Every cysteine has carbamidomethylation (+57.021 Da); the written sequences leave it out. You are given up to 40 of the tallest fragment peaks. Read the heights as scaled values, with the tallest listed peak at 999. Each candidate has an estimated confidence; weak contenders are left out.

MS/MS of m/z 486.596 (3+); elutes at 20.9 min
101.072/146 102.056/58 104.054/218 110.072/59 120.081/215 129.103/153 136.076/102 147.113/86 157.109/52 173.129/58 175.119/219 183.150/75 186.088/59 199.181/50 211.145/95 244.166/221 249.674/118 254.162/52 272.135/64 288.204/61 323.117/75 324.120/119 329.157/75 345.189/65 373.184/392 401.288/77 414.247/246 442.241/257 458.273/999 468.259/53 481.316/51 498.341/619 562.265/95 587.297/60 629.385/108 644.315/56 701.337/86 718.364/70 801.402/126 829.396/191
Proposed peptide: RPGFEGGQMPLIR (99%)
Modifications: none
Formula: C64H104N20O17S
Bonds covered: 9 of 12
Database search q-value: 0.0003
From protein: Large ribosomal subunit protein uL15 (rplO, A0A0K2G9M5)
Position in protein: 47-59
Taxon: Nitrospira moscoviensis
Stretches of unproven order: R1-P2, G3-E5
Peak assignments:
  498.341 y_4
  175.119 y_1
  104.054 imm(M)
  120.081 imm(F)
  829.396 b_8
  101.072 imm(Q)
  801.402 a_8
  249.674 y_4^2
  629.385 y_5
  701.337 b_7
  401.288 y_3
  288.204 y_2
  587.297 b_5
  102.056 imm(E)
  644.315 b_6
  157.109 y_1-H2O
  254.162 b_2
  481.316 y_4-NH3

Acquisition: Sample origin: Nitrospira moscoviensis. Recorded for this sample: strain: M-1; genome: NZ_CP011801.1; material: cells; medium: NOB mineral salts medium with nitrite; setting: membrane bioreactor, steady state; extract: membrane protein fraction (DDM solubilised). Proteolysis was carried out with trypsin. Acquired on Q Exactive.